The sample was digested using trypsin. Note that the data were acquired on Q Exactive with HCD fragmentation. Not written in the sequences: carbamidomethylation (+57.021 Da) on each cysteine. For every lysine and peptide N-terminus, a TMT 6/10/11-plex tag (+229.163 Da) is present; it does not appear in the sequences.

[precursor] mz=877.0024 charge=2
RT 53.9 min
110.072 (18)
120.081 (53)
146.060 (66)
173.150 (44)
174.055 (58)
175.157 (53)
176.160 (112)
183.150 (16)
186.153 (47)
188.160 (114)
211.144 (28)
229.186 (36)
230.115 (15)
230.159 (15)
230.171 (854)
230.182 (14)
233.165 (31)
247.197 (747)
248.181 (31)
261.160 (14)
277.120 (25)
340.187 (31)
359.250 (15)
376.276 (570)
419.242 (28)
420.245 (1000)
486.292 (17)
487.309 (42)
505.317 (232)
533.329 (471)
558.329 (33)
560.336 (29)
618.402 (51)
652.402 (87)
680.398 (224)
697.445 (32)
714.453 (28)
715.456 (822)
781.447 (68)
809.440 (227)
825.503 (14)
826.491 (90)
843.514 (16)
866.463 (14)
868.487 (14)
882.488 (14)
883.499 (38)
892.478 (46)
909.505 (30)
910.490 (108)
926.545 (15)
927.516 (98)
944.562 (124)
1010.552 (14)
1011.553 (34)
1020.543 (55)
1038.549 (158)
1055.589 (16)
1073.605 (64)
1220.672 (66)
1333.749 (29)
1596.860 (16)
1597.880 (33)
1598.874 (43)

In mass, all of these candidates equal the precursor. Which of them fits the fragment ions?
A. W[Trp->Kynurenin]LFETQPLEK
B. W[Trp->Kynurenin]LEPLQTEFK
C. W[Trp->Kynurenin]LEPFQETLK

It's A: W[Trp->Kynurenin]LFETQPLEK.

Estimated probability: 90%
Annotation: 120.081 (immonium F), 183.150 (int. PL-CO), 211.144 (int. PL), 230.115 (int. TQ), 230.171 (intact tag), 233.165 (int. LF-CO), 261.160 (int. LF), 277.120 (int. FE), 340.187 (int. PLE), 359.250 (y1-NH3), 376.276 (y1), 420.245 (b1), 487.309 (y2-H2O), 505.317 (y2), 533.329 (b2), 618.402 (y3), 652.402 (a3), 680.398 (b3), 697.445 (y4-H2O), 715.456 (y4), 781.447 (a4), 809.440 (b4), 825.503 (y5-H2O), 826.491 (y5-NH3), 843.514 (y5), 868.487 (prec-NH3++), 882.488 (a5), 892.478 (b5-H2O), 910.490 (b5), 926.545 (y6-H2O), 944.562 (y6), 1010.552 (a6), 1020.543 (b6-H2O), 1038.549 (b6), 1055.589 (y7-H2O), 1073.605 (y7), 1220.672 (y8), 1333.749 (y9)